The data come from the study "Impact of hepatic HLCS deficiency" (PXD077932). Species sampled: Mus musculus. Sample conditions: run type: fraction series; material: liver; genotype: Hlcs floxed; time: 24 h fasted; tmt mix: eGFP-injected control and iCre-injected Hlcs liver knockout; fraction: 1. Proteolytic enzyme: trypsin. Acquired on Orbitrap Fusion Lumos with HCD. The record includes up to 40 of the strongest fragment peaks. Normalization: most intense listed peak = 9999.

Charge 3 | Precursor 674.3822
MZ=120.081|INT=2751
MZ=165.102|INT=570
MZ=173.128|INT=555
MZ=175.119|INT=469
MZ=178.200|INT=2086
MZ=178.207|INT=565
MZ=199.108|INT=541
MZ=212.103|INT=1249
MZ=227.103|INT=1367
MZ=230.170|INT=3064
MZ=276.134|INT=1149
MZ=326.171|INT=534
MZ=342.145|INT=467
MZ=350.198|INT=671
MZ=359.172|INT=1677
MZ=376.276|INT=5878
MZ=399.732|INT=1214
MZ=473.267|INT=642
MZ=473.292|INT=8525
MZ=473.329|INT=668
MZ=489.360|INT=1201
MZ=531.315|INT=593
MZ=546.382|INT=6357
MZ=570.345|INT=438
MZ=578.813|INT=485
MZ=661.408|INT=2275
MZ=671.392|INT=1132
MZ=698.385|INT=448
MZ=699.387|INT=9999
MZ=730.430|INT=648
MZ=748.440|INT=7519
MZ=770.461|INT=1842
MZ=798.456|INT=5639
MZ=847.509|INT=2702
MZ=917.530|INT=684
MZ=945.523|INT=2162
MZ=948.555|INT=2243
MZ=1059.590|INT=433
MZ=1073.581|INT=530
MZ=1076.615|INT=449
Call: K[TMT6plex]DPEVFQTVSDGLK[TMT6plex] 85% / [TMT6plex]-KDPEVFQTVSDGLK[TMT6plex] 15%
The fragments leave the site open.
PTMs: a TMT 6/10/11-plex tag on K1 and a TMT 6/10/11-plex tag on K14 | Explained intensity: 89% | Precursor neutral mass: 2020.125 Da | Order not shown by the fragments: K1-D2
Explained peaks (top candidate):
y1: 376.276
y2: 489.360
y3: 546.382
y4: 661.408
y5: 748.440
y6: 847.509
y7: 948.555
y8: 1076.615
b2: 473.292
b3: 570.345
b4: 699.387
b4++: 350.198
b5: 798.456
b5++: 399.732
b6: 945.523
b6++: 473.267
b7: 1073.581
y5-H2O: 730.430
y8-NH3: 1059.590
b8-H2O++: 578.813
a4: 671.392
a5: 770.461
a6: 917.530
int(PE-CO): 199.108
int(PE): 227.103
int(FQ): 276.134
int(PEV): 326.171
imm(F): 120.081
whole tag: 230.170